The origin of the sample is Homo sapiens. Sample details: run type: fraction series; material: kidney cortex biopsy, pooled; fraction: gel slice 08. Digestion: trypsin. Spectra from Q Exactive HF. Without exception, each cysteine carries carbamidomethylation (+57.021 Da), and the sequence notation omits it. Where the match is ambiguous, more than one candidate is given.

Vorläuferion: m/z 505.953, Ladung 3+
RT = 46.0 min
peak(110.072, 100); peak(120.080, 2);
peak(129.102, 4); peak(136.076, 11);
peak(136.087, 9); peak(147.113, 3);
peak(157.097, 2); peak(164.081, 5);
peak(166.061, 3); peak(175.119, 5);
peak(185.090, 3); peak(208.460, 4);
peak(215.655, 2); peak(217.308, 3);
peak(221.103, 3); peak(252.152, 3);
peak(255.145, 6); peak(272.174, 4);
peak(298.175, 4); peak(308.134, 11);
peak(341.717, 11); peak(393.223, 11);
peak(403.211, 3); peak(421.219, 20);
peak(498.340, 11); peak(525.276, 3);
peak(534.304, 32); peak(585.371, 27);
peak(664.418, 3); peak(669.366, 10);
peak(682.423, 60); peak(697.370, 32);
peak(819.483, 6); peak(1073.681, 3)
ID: (+26.02)-HGSIIYHPSLLPR, 75%; or (+26.02)-HGSIIYHPSILPR, 15%
The I/L forms fit the peaks equally well.
Precursor neutral mass: 1514.837 Da
Interpreted peaks for the leading candidate: 110.072 imm(H), 136.076 imm(Y), 136.087 a1, 157.097 PS-CO internal, 164.081 b1, 175.119 y1, 185.090 PS internal, 221.103 b2, 255.145 y2-NH3, 272.174 y2, 298.175 PSL internal, 308.134 b3, 341.717 y6++, 393.223 a4, 403.211 b4-H2O, 421.219 b4, 498.340 y4, 534.304 b5, 585.371 y5, 664.418 y6-H2O, 669.366 a6, 682.423 y6, 697.370 b6, 819.483 y7